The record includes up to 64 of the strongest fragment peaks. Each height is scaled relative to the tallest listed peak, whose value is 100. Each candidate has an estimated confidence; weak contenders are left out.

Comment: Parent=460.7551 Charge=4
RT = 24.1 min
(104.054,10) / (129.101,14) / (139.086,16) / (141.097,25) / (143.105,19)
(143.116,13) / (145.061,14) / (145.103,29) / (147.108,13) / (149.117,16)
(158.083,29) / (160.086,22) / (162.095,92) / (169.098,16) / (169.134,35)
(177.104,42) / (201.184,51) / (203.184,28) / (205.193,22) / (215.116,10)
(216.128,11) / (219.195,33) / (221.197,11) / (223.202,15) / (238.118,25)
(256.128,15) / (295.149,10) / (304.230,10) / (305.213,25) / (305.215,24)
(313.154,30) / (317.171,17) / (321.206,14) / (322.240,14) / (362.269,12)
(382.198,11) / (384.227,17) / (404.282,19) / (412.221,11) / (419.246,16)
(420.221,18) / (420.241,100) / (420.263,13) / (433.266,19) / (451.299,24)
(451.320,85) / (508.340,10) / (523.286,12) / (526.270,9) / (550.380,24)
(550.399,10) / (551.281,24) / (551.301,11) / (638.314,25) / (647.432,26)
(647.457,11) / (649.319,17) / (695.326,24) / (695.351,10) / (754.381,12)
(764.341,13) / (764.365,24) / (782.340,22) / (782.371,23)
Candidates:
1. [+304.2054]-DMSGSPASGVPVK[+304.2054] (confidence 99%)
PTMs: an iTRAQ 8-plex tag on the N-terminus and an iTRAQ 8-plex tag on K13 | Precursor error: -5.9 ppm | Explained intensity: 34% | Bonds covered: 8 of 12 | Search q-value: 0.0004 | Protein match: C4a anaphylatoxin (A0ABI7YU38) | Observed mass: 1838.991 Da
Explained peaks: y1 at 451.320 | y2 at 550.380 | y3 at 647.432 | b1 at 420.241 | b2 at 551.281 | b3 at 638.314 | b4 at 695.326 | b5 at 782.371 | b5-H2O at 764.365 | a2 at 523.286 | int SPA-H2O at 238.118 | int SPA at 256.128 | int GSPA at 313.154 | int PASGV at 412.221 | imm. M at 104.054 | tag ion at 305.213

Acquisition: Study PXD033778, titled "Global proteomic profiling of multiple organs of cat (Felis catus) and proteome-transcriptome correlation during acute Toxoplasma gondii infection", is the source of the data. Organism: Felis catus. The sample: time: 7 days post-infection. Peptides were produced with trypsin as the protease. The instrument in this experiment was TripleTOF 5600.